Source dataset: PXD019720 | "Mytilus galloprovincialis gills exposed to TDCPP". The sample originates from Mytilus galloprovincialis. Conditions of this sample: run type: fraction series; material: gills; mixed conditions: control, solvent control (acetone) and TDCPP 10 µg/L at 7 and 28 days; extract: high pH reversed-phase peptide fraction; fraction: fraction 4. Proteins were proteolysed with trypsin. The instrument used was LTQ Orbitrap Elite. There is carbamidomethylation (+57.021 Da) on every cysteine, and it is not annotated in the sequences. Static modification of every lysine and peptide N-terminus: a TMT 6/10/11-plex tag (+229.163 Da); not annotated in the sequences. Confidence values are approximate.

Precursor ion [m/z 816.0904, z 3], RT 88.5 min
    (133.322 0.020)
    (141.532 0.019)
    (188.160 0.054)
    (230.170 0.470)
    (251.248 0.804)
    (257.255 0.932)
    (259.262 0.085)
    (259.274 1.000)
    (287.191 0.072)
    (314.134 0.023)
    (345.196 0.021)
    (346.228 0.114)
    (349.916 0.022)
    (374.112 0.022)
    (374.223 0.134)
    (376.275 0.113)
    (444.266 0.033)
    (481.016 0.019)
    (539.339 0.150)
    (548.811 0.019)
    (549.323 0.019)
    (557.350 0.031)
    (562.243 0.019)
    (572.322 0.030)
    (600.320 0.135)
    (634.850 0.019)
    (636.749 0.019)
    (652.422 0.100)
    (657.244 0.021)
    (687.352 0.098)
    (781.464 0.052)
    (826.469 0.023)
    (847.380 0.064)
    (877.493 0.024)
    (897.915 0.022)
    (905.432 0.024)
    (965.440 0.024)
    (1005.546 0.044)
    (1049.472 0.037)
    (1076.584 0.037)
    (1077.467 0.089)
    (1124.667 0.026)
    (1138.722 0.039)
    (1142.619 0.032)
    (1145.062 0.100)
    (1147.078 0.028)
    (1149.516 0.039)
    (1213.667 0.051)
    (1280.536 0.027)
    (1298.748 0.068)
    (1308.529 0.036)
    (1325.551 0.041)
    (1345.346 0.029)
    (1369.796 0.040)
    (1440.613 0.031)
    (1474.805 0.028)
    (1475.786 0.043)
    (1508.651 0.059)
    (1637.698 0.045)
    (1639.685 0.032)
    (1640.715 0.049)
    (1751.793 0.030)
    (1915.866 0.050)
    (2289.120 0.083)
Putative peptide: GSPESCTEACKEIYK
Estimated probability: 0.99
PTMs: only the fixed ones; Mass error: +0.2 ppm; Observed mass: 2445.249 Da; Order not fixed by the main ion series: P3-E4, T7-E8
Peaks accounted for: 230.17 (tag ion), 287.19 (b1), 314.13 (internal SPE), 346.23 (a2), 374.22 (b2), 376.28 (y1), 539.34 (y2), 572.32 (a4), 600.32 (b4), 652.42 (y3), 687.35 (b5), 781.46 (y4), 847.38 (b6), 897.92 (b12 2+), 1049.47 (a8), 1077.47 (b8), 1138.72 (y5), 1280.54 (a10), 1298.75 (y6), 1308.53 (b10), 1369.80 (y7)